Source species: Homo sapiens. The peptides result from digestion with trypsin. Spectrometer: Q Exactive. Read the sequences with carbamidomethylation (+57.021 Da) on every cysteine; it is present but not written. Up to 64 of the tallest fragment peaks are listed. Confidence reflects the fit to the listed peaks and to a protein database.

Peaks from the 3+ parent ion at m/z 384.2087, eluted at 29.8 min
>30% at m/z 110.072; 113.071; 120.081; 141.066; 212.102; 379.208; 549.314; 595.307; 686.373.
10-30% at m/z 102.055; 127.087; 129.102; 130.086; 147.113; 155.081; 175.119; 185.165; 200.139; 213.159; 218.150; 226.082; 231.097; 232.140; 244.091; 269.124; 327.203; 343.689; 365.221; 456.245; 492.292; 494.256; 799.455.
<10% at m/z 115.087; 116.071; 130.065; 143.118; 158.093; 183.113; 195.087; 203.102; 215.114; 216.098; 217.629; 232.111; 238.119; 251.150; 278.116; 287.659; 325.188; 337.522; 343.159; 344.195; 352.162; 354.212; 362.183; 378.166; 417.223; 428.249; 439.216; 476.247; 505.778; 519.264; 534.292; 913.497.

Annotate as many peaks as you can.
| m/z | ion |
|---|---|
| 549.31 | y5 |
| 110.07 | imm. H |
| 120.08 | imm. F |
| 686.37 | y6 |
| 379.21 | y3 |
| 113.07 | a2 |
| 141.07 | b2 |
| 212.10 | internal-PN |
| 127.09 | internal-GP-CO |
| 343.69 | y6²⁺ |
| 175.12 | y1 |
| 492.29 | y4 |
| 232.14 | y2 |
| 155.08 | internal-GP |
| 799.46 | y7 |
| 269.12 | internal-GPN |
| 325.19 | internal-PNL |
| 158.09 | y1-NH3 |
| 913.50 | y8 |
| 362.18 | y3-NH3 |
| 238.12 | b3 |
| 534.29 | y10²⁺ |
| 505.78 | y9²⁺ |
| 519.26 | internal-PNLHG |
| 215.11 | y2-NH3 |
| 352.16 | b4 |
| 251.15 | internal-LH |
| 195.09 | internal-HG |
| 337.52 | y9³⁺ |

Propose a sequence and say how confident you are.
T[Dehydrated]GPNLHGLFGR (good)